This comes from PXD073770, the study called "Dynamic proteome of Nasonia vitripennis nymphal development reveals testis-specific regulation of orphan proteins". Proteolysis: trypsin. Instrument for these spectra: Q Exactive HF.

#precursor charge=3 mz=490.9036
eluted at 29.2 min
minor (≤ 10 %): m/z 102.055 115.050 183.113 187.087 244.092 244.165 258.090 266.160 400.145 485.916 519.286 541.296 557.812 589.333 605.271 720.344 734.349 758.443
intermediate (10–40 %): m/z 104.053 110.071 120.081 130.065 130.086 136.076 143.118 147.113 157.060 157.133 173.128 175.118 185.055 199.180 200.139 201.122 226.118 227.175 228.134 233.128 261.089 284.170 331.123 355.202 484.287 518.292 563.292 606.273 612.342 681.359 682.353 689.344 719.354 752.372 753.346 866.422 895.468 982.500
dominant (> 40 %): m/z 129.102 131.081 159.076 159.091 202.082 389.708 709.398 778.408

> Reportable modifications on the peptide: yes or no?
Modifications to report: none.

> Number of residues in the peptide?
Peptide length = 13 residues.

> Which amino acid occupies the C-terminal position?
K, that is, lysine.

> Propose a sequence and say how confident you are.
SASNESWPQSIHK [high, 99%]

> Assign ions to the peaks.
{"imm(E)": 102.055, "imm(H)": 110.071, "y1-18": 129.102, "y1-17": 130.086, "a2": 131.081, "y1": 147.113, "b2": 159.076, "imm(W)": 159.091, "y2-18": 266.160, "y2": 284.170, "internal SNE": 331.123, "y6^2+": 355.202, "y4": 484.287, "internal PQSIH": 563.292, "y5": 612.342, "y6": 709.398, "y7": 895.468, "y8": 982.500}

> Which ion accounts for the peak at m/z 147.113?
For m/z 147.113, the assignment is y1: the last residue (K), charge 1+.

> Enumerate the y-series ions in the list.
y1, y2, y4, y5, y6, y7 and y8.

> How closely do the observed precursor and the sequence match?
Theory gives m/z 490.9039; the error is then -0.6 ppm.